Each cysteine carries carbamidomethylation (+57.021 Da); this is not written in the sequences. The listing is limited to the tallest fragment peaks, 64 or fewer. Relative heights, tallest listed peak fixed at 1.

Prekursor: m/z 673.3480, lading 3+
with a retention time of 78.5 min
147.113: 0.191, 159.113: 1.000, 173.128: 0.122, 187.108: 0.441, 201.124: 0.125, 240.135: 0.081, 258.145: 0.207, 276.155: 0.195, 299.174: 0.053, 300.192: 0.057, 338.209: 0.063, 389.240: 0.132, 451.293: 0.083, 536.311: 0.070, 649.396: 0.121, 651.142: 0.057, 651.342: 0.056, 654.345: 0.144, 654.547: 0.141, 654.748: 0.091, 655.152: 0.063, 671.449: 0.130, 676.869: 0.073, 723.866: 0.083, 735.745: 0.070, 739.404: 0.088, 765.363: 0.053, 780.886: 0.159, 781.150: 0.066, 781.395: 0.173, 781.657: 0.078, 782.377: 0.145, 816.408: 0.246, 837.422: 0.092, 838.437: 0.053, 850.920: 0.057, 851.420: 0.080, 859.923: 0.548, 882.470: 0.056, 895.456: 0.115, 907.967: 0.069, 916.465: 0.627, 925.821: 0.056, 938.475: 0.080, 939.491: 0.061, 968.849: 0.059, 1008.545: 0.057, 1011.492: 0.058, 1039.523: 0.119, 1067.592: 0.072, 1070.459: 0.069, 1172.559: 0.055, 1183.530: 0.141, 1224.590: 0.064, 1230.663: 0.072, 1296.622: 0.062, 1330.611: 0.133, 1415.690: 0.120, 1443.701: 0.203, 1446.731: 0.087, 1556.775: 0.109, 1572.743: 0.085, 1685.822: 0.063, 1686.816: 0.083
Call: SVLSANSEYFRDLFIEK (high)
Modifications: none
Elemental formula: C92H140N22O29
Cleavages seen: 12 of 16
Source protein: Zinc finger and BTB domain-containing protein 11 (ZBTB11, O95625)
Observed mass: 2017.022 Da
Fragment assignments: 147.113 [y1], 276.155 [y2], 389.240 [y3], 536.311 [y4], 649.396 [y5], 1067.592 [y8], 1230.663 [y9], 1446.731 [y11], 723.866 [y11++], 780.886 [y12++], 816.408 [y13++], 859.923 [y14++], 916.465 [y15++], 187.108 [b2], 300.192 [b3], 258.145 [y2-H2O], 850.920 [y14-H2O++], 851.420 [y14-NH3++], 159.113 [a2], 173.128 [int(LS-CO)], 201.124 [int(LS)], 781.395 [y12++ M+1]

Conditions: Species sampled: Homo sapiens. The sample: strain: U2OS; treatment: hydroxyurea; time: 24 h; extract: His10-SUMO-2 conjugate purification (denaturing). Enzymatic digestion was performed using trypsin. Which fragmentation method? HCD.